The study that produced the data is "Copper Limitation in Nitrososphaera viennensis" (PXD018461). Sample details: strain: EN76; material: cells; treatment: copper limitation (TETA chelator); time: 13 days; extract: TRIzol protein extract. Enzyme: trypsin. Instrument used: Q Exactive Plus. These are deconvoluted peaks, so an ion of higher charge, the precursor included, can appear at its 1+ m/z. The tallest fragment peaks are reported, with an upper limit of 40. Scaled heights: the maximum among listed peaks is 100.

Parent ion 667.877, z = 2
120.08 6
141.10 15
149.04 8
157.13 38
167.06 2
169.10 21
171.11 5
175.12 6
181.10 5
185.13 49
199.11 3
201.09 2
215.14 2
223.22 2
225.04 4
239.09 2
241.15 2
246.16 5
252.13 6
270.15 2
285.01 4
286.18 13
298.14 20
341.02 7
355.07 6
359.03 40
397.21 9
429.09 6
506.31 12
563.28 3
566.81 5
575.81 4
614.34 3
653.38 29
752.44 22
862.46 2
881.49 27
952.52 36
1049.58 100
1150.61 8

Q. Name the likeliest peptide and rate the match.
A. ALTPAEVFFIAR - confident, 99%

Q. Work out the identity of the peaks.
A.
120.08  imm(F)
141.10  int(PA-CO)
157.13  a2
169.10  int(PA)
171.11  int(TP-CO)
175.12  y1
181.10  int(TP-H2O)
185.13  b2
199.11  int(TP)
201.09  int(AE)
215.14  int(LT)
246.16  y2
252.13  int(TPA-H2O)
270.15  int(TPA)
286.18  b3
298.14  int(PAE)
397.21  int(PAEV)
506.31  y4
566.81  y10-H2O++
575.81  y10++
653.38  y5
752.44  y6
881.49  y7
952.52  y8
1049.58  y9

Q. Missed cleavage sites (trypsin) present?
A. The peptide contains none.

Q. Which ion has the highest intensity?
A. The peak at m/z 1049.58 is y9: the last 9 residues (PAEVFFIAR), charge 1+.

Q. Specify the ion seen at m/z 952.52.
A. Ion y8 is the peak at m/z 952.52: the last 8 residues (AEVFFIAR), charge 1+.